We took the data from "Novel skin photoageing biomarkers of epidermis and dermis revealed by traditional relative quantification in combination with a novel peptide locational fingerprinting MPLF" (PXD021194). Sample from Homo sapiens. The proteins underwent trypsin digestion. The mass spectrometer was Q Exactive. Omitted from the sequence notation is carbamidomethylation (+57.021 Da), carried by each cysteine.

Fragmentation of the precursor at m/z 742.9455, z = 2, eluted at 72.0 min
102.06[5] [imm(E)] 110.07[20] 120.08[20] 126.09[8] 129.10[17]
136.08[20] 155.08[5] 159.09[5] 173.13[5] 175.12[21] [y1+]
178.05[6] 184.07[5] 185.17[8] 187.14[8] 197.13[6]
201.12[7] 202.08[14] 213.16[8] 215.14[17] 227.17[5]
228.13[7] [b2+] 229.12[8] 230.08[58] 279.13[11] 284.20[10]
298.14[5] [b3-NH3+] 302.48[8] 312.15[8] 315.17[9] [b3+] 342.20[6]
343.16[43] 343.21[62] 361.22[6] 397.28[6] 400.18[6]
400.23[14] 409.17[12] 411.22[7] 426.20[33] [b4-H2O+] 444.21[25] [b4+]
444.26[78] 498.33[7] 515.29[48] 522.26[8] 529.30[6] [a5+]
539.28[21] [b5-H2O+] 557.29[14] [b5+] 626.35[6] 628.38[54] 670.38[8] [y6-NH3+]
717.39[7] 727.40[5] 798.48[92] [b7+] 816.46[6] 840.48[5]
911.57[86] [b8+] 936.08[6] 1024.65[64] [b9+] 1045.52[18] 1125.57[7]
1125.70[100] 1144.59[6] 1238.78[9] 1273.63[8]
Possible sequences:
- NLSEIKLLISQAR: almost certain
Modifications: none; Chemical formula: C65H117N19O20; Calculated monoisotopic mass: 1483.8722 Da; Source protein: Laminin subunit alpha-1 (LAMA1, P25391); Residues: 2098-2110; Organism: Homo sapiens; Stretches of unproven order: N1-L2, K6-L7, S10-A12